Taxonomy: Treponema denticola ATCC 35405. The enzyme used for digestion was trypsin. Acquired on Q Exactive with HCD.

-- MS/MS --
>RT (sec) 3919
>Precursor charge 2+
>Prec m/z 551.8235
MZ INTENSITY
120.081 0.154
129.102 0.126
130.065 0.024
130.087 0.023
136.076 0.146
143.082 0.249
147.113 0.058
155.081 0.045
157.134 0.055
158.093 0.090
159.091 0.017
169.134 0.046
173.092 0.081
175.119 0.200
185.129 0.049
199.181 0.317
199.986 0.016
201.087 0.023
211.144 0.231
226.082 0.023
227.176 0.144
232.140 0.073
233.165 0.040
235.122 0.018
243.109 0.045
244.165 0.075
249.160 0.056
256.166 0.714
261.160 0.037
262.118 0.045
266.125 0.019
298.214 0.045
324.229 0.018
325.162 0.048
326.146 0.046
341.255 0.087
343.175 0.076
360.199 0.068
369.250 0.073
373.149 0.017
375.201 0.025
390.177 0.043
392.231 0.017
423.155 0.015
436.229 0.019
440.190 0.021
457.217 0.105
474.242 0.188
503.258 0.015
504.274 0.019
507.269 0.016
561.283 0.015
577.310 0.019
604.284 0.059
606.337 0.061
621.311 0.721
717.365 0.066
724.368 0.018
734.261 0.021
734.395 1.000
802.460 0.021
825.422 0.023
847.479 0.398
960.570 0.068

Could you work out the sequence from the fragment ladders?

A neutral mass of 1101.632 Da follows from the precursor at m/z 551.8235 with charge 2+.

y ladder (C-terminus first), start = water + proton (19.018):
y1 175.119: +156.101 = R
y2 232.140: +57.021 = G
y3 360.199: +128.059 = Q
y4 474.242: +114.043 = N
y5 621.311: +147.069 = F
y6 734.395: +113.084 = L/I
y7 847.479: +113.084 = L/I
y8 960.570: +113.091 = L/I
Intact peptide (MH+) less the final y ion: 142.07 = a mass that would fit A + A

In the b series, reading runs from the N-terminus and begins at a proton (1.007):
b2 143.082: +142.075 = a mass that would fit A + A
b3 256.166: +113.084 = L/I
b4 369.250: +113.084 = L/I

From these steps alone: <gap 142.075>LLLFNQGR. L is written for L/I.

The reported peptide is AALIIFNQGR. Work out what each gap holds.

AA weighs 142.074, for the gap of 142.075.
Peptide mass: 1101.629 Da (calculated).

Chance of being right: 99%
Labelled peaks:
120.08	imm F
143.08	b2
157.13	AL-CO internal
158.09	y1-NH3
175.12	y1
185.13	AL internal
199.18	LI-CO internal
227.18	LI internal
232.14	y2
233.17	IF-CO internal
243.11	NQ internal
256.17	b3
261.16	IF internal
262.12	FN internal
298.21	ALI internal
341.26	a4
343.18	y3-NH3
360.20	y3
369.25	b4
375.20	IFN internal
390.18	FNQ internal
457.22	y4-NH3
474.24	y4
503.26	IFNQ internal
604.28	y5-NH3
621.31	y5
717.37	y6-NH3
734.40	y6
847.48	y7
960.57	y8